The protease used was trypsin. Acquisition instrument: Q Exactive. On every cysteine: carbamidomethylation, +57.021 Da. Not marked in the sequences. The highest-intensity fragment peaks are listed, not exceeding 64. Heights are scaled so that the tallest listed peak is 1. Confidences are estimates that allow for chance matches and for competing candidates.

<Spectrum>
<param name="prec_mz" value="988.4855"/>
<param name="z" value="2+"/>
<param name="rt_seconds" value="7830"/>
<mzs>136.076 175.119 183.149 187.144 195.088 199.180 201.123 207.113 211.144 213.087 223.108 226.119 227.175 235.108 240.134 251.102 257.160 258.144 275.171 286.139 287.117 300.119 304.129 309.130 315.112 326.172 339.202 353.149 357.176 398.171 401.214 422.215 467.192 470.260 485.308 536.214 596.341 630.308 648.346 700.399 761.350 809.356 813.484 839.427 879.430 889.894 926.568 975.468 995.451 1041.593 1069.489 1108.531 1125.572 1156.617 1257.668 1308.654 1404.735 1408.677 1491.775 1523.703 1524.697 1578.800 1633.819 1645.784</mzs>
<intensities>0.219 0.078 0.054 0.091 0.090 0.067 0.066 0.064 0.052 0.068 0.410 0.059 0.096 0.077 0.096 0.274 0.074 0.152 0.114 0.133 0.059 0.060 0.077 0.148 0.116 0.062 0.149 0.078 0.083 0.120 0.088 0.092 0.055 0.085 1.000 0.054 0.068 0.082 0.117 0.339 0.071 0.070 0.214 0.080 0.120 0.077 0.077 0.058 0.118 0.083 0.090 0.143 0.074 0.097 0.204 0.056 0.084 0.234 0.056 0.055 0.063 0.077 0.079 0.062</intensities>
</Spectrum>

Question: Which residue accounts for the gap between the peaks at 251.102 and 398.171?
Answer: The gap is 147.069, which matches phenylalanine (F), residue mass 147.068.

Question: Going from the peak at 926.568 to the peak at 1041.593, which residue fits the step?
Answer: The two peaks differ by 115.025; this matches aspartate (D), residue mass 115.027.

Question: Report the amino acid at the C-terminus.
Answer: K = lysine.

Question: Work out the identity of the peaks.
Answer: 275.171 -> y_2 +QK; 485.308 -> y_4 +PL; 700.399 -> y_6 +SQ; 813.484 -> y_7 +I; 926.568 -> y_8 +I; 1041.593 -> y_9 +D; 1156.617 -> y_10 +D; 1257.668 -> y_11 +T; 1404.735 -> y_12 +F; 1491.775 -> y_13 +S; 1578.800 -> y_14 +S; 251.102 -> b_2 +SY; 398.171 -> b_3 +F; 257.160 -> y_2-H2O; 258.144 -> y_2-NH3; 596.341 -> y_5-NH3; 467.192 -> b_4-H2O; 223.108 -> a_2; 183.149 -> int(PL-CO); 199.180 -> int(II-CO); 201.123 -> int(IS); 207.113 -> int(FS-CO); 211.144 -> int(PL); 226.119 -> int(QP); 227.175 -> int(II); 235.108 -> int(FS); 339.202 -> int(QPL); 136.076 -> imm Y

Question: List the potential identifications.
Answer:
1. SYFSSFTDDIISQPLQK (confident, 99%)